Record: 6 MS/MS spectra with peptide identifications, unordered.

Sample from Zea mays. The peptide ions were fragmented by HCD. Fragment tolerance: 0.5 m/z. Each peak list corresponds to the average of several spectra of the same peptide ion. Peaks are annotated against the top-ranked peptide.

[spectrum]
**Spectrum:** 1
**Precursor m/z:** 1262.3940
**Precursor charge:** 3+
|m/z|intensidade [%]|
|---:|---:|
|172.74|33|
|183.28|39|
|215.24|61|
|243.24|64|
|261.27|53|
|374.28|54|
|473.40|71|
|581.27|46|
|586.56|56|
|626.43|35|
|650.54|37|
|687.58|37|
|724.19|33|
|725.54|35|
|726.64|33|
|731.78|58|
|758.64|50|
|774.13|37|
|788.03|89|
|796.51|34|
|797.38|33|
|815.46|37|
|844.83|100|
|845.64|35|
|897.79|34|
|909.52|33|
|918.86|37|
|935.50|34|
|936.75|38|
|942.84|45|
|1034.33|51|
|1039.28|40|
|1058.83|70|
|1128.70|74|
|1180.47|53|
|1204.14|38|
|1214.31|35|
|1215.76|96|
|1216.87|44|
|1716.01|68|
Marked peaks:
mz,ion
261.27,y2
374.28,y3
473.40,y4
586.56,y5
687.58,y6
758.64,y7
942.84,y9
1128.70,y11
1215.76,y12
1204.14,y23^2+
243.24,b2
936.75,b8
909.52,b16^2+
215.24,a2
1216.87,y12 M+1
Proposed peptides:
1. EIIPLLEQTTQLRAPLLIIAEDVSGEALATLVINK, probability 0.90

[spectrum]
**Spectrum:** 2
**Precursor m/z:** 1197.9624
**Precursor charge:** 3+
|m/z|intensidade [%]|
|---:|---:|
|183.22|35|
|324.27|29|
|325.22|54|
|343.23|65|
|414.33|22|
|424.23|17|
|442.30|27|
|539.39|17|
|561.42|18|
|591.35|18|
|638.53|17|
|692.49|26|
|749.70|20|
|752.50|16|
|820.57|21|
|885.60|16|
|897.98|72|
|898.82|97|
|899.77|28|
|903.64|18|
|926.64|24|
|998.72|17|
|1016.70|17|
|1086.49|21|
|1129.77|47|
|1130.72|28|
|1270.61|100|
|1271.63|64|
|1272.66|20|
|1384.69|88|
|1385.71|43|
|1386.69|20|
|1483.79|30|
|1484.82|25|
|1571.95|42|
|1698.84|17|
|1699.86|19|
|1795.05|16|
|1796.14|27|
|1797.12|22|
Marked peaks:
mz,ion
591.35,y5
692.49,y6
926.64,y8
1086.49,y9
1270.61,y11
1384.69,y12
1483.79,y13
1698.84,y15
343.23,b3
442.30,b4
539.39,b5
638.53,b6
325.22,b3-18
424.23,b4-18
414.33,a4
1271.63,y11 M+1
1385.71,y12 M+1
1484.82,y13 M+1
1699.86,y15 M+1
Proposed peptides:
1. EVNVPVIGGHAGITILPLLSQVNPSC[Carbamidomethyl]SFTSEEVK, probability 0.90

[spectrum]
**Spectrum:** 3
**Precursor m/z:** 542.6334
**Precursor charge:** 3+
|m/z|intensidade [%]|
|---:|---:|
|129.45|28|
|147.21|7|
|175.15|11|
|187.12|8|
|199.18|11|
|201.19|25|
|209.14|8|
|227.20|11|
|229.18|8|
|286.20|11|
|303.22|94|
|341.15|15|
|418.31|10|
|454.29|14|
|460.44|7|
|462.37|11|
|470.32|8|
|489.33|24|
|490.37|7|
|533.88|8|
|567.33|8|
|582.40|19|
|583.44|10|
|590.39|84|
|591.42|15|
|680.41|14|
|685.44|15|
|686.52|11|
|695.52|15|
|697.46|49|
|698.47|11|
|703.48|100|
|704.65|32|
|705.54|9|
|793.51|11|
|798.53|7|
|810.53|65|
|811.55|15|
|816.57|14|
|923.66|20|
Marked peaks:
mz,ion
175.15,y1
303.22,y2
418.31,y3
489.33,y4
590.39,y5
703.48,y6
816.57,y7
229.18,b2
454.29,b4
697.46,b6
810.53,b7
923.66,b8
462.37,b8^2+
286.20,y2-17
685.44,y6-18
798.53,y7-18
680.41,b6-17
793.51,b7-17
201.19,a2
490.37,y4 M+1
591.42,y5 M+1
698.47,b6 M+1
704.65,y6 M+1
811.55,b7 M+1
Proposed peptides:
1. DLKPENLLLTADQR, probability 0.99

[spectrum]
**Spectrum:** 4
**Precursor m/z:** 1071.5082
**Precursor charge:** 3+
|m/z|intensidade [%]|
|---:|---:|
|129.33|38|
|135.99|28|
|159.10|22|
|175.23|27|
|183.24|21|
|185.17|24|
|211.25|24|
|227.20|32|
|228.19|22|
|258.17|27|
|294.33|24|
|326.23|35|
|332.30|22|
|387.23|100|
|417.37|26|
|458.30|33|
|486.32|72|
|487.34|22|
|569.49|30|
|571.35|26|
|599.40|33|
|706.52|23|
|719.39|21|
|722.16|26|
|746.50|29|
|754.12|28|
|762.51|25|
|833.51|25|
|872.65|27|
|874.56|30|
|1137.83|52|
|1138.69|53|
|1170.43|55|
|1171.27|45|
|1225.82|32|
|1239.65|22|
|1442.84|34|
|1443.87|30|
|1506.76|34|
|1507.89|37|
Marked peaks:
mz,ion
294.33,y2
872.65,y7
1239.65,y10
719.39,y19^3+
1170.43,y21^2+
258.17,b2
387.23,b3
486.32,b4
599.40,b5
746.50,b6
874.56,b7
458.30,a4
571.35,a5
754.12,y13^2+ or b13^2+
1506.76,b13 or y13
135.99,immonium Y
487.34,b4 M+1
Proposed peptides:
1. C[Carbamidomethyl]PEVLFQPSFIGMEAPGIHETTYNSIM[Oxidation]K, probability 0.90

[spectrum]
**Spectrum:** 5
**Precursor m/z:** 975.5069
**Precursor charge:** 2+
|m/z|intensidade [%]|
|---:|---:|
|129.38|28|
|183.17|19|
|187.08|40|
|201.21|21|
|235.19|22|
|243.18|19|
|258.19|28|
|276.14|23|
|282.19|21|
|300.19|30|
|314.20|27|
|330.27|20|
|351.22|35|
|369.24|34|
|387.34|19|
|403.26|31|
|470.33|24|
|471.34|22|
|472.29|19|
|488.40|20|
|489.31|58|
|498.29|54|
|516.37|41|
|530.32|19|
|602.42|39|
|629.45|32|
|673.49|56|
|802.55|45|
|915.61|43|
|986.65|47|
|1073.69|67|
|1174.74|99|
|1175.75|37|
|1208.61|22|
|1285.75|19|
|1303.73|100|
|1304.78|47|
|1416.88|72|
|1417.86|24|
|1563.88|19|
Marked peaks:
mz,ion
276.14,y2
489.31,y4
602.42,y5
673.49,y6
802.55,y7
915.61,y8
986.65,y9
1073.69,y10
1174.74,y11
1303.73,y12
1416.88,y13
1563.88,y14
187.08,b2
300.19,b3
387.34,b4
258.19,y2-18
1285.75,y12-18
282.19,b3-18
369.24,b4-18
516.37,b5-18
629.45,b6-18
1175.75,y11 M+1
1304.78,y12 M+1
1417.86,y13 M+1
Proposed peptides:
1. EGLSFLETSALEALNVEK, probability 0.99

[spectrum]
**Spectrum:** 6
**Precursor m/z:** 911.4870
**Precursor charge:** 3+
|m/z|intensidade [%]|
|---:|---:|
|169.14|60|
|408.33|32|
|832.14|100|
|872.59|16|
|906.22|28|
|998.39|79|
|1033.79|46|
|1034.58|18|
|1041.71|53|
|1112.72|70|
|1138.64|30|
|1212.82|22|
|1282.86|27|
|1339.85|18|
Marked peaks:
mz,ion
1041.71,y10
1112.72,y11
1282.86,y13
1339.85,y14
906.22,y19^2+
998.39,y21^2+
1033.79,y22^2+
832.14,y27^3+
169.14,b2
408.33,b5
1138.64,b13
Proposed peptides:
1. APAPAASTASPESPASGAVAGKPTVLVAEK, probability 0.90